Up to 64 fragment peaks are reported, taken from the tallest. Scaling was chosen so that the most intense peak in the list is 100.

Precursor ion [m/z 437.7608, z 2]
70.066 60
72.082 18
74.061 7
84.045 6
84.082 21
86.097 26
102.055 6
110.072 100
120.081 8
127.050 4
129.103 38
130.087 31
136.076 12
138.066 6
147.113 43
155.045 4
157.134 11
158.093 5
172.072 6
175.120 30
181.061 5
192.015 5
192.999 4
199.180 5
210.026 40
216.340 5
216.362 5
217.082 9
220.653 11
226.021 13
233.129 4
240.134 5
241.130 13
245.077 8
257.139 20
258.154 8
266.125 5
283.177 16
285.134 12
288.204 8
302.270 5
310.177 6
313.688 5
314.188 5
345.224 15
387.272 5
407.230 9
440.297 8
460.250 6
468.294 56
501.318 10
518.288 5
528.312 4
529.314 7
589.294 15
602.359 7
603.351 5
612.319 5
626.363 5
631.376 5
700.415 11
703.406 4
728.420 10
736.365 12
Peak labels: y1 +K (147.113) | y2 +Y (310.177) | y3 +P (407.230) | b2 +TR (258.154) | b4 +PL (468.294) | b5^2 +P (283.177) | y1-H2O (129.103) | y1-NH3 (130.087) | b2-NH3 (241.130) | a1 (74.061) | a4 (440.297) | immonium P (70.066) | immonium K-NH3 (84.082) | immonium L/I (86.097) | immonium Y (136.076)
Sequence: TRPLPYK
Reliability: probable, 90%
Modified residues: none; Elemental formula: C41H67N11O10; Theoretical neutral mass: 873.5072 Da; Precursor mass error: -0.2 ppm; Bond coverage: 4 of 6; Protein: Uncharacterized protein (Esi_0103_0021, D8LCE7); Protein positions: 35-41; Taxon: Ectocarpus siliculosus

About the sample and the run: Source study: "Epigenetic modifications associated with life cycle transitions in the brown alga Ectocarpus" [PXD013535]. Source organism: Ectocarpus siliculosus. Experimental condition: strain: Ec32; material: histones from isolated nuclei; extract: acid-extracted histones, SDS-PAGE gel band, protease digest. The digesting enzyme was trypsin. The peptide ions were fragmented by HCD; the mass spectrometer was Q Exactive HF-X.